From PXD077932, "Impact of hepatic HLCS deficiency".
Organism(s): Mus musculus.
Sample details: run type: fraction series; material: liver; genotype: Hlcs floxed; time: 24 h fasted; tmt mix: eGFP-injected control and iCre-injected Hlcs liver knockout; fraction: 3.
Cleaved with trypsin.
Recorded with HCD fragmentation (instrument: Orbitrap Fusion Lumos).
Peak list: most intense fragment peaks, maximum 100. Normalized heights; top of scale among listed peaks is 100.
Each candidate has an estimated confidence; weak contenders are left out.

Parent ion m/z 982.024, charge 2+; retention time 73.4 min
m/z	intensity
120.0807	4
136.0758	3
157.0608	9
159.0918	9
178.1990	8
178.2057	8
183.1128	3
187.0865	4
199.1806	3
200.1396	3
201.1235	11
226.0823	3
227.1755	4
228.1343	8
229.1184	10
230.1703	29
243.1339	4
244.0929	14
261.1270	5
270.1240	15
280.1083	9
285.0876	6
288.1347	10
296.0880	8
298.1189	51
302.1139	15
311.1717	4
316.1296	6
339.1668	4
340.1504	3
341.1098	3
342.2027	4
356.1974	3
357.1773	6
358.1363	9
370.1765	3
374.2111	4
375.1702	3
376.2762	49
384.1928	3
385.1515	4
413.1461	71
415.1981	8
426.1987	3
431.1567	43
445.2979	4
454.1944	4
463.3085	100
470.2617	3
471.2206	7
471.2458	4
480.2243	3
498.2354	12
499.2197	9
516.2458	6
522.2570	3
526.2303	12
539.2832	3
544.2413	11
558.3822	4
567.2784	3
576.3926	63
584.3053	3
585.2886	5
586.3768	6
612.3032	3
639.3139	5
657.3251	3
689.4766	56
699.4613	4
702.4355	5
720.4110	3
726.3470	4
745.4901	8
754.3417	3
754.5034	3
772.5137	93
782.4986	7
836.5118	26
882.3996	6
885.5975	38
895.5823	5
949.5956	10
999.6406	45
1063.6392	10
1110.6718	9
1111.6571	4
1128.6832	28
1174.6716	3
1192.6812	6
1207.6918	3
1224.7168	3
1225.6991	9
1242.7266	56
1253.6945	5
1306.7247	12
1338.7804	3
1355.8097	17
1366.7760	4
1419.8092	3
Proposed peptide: EWDLLNENIM(ox)LLSK(tmt) - 99%
Molecular formula: C85[13C]4H144N19[15N]O27S
Bonds covered: 12 of 13
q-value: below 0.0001
Source protein: 26S proteasome non-ATPase regulatory subunit 12 (Psmd12, Q9D8W5)
Species: Mus musculus
Observed mass: 1962.033 Da
Ions assigned: 159.0918 imm. W | 183.1128 int. LS-H2O | 199.1806 int. LL-CO | 200.1396 int. LN-CO | 201.1235 int. LS | 226.0823 int. NE-H2O | 227.1755 int. LL | 228.1343 int. LN | 229.1184 int. DL | 230.1703 tag ion | 244.0929 int. NE | 261.1270 int. IM(ox) | 288.1347 a2 | 298.1189 b2-H2O | 302.1139 int. WD | 316.1296 b2 | 339.1668 int. LNE-H2O | 342.2027 int. DLL | 357.1773 int. LNE | 358.1363 int. NEN | 374.2111 int. IM(ox)L | 375.1702 int. NIM(ox) | 376.2762 y1 | 413.1461 b3-H2O | 415.1981 int. WDL | 431.1567 b3 | 445.2979 y2-H2O | 463.3085 y2 | 470.2617 int. LLNE | 471.2206 int. LNEN | 516.2458 a4 | 526.2303 b4-H2O | 544.2413 b4 | 558.3822 y3-H2O | 576.3926 y3 | 639.3139 b5-H2O | 657.3251 b5 | 689.4766 y4 | 754.3417 b6-NH3 | 772.5137 y5-CH4SO | 836.5118 y5 | 882.3996 b7-H2O | 885.5975 y6-CH4SO | 949.5956 y6 | 999.6406 y7-CH4SO | 1063.6392 y7 | 1128.6832 y8-CH4SO | 1174.6716 y8-H2O | 1192.6812 y8 | 1242.7266 y9-CH4SO | 1306.7247 y9 | 1355.8097 y10-CH4SO | 1419.8092 y10